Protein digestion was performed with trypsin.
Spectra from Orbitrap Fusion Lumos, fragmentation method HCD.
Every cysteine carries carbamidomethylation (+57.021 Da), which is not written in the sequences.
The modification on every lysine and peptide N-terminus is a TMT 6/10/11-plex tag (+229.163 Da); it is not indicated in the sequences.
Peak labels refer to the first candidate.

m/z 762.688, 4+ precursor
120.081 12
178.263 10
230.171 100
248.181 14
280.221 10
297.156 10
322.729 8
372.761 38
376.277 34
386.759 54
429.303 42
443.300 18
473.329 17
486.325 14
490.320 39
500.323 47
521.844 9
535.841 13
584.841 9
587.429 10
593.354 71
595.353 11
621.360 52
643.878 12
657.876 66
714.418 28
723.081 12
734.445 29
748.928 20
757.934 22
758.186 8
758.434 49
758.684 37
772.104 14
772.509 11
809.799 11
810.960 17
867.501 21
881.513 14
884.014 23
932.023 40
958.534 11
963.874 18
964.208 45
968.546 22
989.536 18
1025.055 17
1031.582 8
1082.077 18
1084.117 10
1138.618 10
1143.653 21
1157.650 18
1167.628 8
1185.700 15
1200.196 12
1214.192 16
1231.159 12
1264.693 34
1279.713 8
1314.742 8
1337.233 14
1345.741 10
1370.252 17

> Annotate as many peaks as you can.
- 376.28: y1+
- 490.32: y2+
- 621.36: y3+
- 734.45: y4+
- 881.51: y5+
- 968.55: y6+
- 1264.69: y9+
- 810.96: y12++
- 867.50: y13++
- 932.02: y14++
- 989.54: y15++
- 1025.06: y16++
- 1082.08: y17++
- 1138.62: y18++
- 1231.16: y20++
- 587.43: b1+
- 322.73: b2++
- 772.51: b3+
- 386.76: b3++
- 443.30: b4++
- 500.32: b5++
- 535.84: b6++
- 1185.70: b7+
- 593.35: b7++
- 1314.74: b8+
- 657.88: b8++
- 714.42: b9++
- 757.93: b10++
- 595.35: b12+++
- 1084.12: b16++
- 723.08: b16+++
- 1157.65: b17++
- 772.10: b17+++
- 1214.19: b18++
- 809.80: b18+++
- 1279.71: b19++
- 584.84: b7-NH3++
- 748.93: b10-H2O++
- 884.01: b12-NH3++
- 758.19: parent-H2O++++
- 758.43: parent-NH3++++
- 297.16: PAQ internal
- 120.08: imm(F)
- 230.17: cleaved tag
- 758.68: parent-NH3++++ iso1

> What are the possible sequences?
KGQLNADEISLRPAQSFLMNK
Confidence in the match: 0.99